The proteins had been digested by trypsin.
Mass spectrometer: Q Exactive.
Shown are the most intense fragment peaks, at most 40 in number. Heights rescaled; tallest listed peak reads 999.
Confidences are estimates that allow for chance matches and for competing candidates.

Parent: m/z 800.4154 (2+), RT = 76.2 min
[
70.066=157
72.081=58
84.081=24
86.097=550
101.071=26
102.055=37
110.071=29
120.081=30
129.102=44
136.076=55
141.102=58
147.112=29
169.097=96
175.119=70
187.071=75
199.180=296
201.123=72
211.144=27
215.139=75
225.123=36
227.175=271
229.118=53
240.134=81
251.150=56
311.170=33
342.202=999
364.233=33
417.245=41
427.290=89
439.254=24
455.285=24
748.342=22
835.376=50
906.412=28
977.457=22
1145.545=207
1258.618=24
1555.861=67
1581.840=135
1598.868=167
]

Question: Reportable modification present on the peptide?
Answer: The answer is no.

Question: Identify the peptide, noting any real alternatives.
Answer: LLDLPAAASSEDIER
Estimated confidence: confident, 99%

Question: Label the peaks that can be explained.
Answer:
P immonium	70.066
L/I immonium	86.097
E immonium	102.055
int PA-CO	141.102
int PA	169.097
y1	175.119
a2	199.180
int LD-CO	201.123
int LP	211.144
b2	227.175
int LD	229.118
int PAA	240.134
int PAAA	311.170
b3	342.202
y3	417.245
a4	427.290
int LDLP	439.254
b4	455.285
y6	748.342
y7	835.376
y8	906.412
y9	977.457
y11	1145.545
y12	1258.618